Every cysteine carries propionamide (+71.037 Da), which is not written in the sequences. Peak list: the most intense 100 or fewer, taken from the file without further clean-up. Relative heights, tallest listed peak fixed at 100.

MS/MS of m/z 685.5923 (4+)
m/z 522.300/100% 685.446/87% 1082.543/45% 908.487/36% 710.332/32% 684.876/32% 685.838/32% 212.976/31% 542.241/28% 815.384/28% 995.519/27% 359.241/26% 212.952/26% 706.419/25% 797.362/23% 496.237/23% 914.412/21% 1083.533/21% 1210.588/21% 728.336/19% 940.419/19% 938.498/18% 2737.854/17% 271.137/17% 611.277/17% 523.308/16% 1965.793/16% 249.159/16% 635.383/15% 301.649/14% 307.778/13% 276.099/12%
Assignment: VSPETVDSVVVGNVM[+15.9949]QSSSDAIYLAR
ID confidence: 90%
Modified residues: oxidation on M15
Formula: C116H191N31O43S
Monoisotopic mass: 2738.3433 Da
Bond coverage: 10 of 25
Source protein: 3-ketoacyl-CoA thiolase, mitochondrial (ACAA2, Q3T0R7)
Location: 46-71
Measured neutral mass: 2738.340 Da
Residues whose order the peaks leave open: V1-D7, V9-M15, S19-D20, L24-R26
Peak assignments:
271.137: internal-VGN
276.099: internal-M[+15.9949]Q
359.241: y3
496.237: b5-H2O
522.300: y4
523.308: y4 M+1
542.241: internal-PETVD
635.383: y5
706.419: y6
710.332: b7-H2O
728.336: b7
797.362: b8-H2O
815.384: b8
908.487: y8
995.519: y9
1082.543: y10
1210.588: y11

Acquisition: Sample: Bos taurus. Recorded for this sample: strain: German Holstein; material: kidney cortex and medulla; medium: total mixed ration, 15% crude protein. Cleavage enzyme: trypsin. The mass spectrometer was Q Exactive HF.